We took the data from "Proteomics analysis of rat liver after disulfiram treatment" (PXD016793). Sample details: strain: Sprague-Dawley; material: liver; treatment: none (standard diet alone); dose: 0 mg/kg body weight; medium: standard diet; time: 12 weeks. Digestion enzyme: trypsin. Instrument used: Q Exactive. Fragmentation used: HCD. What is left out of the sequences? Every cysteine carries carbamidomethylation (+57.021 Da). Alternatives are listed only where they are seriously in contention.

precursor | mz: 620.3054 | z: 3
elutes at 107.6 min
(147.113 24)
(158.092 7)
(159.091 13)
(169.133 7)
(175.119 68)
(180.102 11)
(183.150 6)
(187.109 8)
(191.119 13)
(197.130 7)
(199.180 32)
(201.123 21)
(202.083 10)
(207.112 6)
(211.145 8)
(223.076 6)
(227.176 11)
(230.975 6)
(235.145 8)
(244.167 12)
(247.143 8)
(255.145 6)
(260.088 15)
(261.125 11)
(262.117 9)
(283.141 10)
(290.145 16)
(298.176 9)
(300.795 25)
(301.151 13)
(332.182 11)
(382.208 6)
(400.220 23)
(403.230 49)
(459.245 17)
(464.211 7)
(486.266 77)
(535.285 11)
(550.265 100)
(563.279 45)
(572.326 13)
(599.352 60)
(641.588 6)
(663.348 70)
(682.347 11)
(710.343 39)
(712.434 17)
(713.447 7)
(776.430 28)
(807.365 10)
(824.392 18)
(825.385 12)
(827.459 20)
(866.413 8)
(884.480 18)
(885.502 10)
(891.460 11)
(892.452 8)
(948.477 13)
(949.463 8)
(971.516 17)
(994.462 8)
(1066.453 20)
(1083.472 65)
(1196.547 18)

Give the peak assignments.
175.119: y_1; 290.145: y_2; 403.230: y_3; 550.265: y_4; 663.348: y_5; 332.182: y_5^2+; 776.430: y_6; 891.460: y_7; 948.477: y_8; 301.151: b_3; 400.220: b_4; 563.279: b_5; 710.343: b_6; 824.392: b_7; 1083.472: b_10; 1196.547: b_11; 158.092: y_1-17; 486.266: y_4-64; 599.352: y_5-64; 712.434: y_6-64; 827.459: y_7-64; 884.480: y_8-64; 971.516: y_9-64; 283.141: b_3-18; 382.208: b_4-18; 807.365: b_7-17; 1066.453: b_10-17; 535.285: a_5; 199.180: internal LL-28; 202.083: internal NS; 227.176: internal LL; 260.088: internal SGD; 261.125: internal LM(ox); 262.117: internal FN

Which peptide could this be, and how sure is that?
KGDVYFNSGDLLM(ox)IDR
Probability: 0.99
Other candidates: none found

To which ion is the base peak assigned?
Peak at m/z 550.265, assigned y_4: the last 4 residues (MIDR), charge 1+.